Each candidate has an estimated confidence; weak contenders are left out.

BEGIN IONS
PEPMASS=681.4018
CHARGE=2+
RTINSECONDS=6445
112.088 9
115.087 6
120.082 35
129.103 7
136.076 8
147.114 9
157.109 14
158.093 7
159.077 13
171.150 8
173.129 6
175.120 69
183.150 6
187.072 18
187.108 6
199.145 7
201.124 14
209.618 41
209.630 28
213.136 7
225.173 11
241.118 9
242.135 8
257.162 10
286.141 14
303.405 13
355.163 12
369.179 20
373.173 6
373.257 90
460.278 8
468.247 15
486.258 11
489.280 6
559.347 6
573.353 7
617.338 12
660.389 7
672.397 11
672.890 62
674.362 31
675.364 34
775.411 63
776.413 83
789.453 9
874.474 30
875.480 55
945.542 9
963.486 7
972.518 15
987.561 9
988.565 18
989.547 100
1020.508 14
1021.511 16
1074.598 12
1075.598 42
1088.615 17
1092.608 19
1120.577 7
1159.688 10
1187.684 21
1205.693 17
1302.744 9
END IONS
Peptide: RLFGVSTLDVVR - 0.99
Mods: none | Theoretical neutral mass: 1360.7827 Da | Error: +4.7 ppm | Explained intensity: 44% | Cleavages seen: 8 of 11 | Protein match: Malate dehydrogenase, mitochondrial (Mdh2, Q9VEB1) | Residues: 165-176 | Species: Drosophila melanogaster | Measured neutral mass: 1360.789 Da | Residues whose order the peaks leave open: G4-V5, T7-D9
Peak annotations:
* 175.120 = y1
* 373.257 = y3
* 789.453 = y7
* 945.542 = y9
* 1092.608 = y10
* 1205.693 = y11
* 573.353 = b5
* 660.389 = b6
* 989.547 = b9
* 1088.615 = b10
* 1187.684 = b11
* 157.109 = y1-H2O
* 158.093 = y1-NH3
* 257.162 = y2-NH3
* 1074.598 = y10-H2O
* 972.518 = b9-NH3
* 1159.688 = a11
* 672.397 = prec-H2O 2+
* 672.890 = prec-NH3 2+
* 171.150 = internal VV-CO
* 187.108 = internal VS
* 199.145 = internal VV
* 112.088 = imm R-NH3
* 120.082 = imm F

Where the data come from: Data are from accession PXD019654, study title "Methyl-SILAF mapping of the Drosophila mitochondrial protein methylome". Sample source (organism): Drosophila melanogaster. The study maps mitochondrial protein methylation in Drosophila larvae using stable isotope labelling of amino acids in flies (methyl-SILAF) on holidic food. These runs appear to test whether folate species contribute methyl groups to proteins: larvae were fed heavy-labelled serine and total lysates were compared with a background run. Proteins were digested with trypsin. Fragmentation by HCD.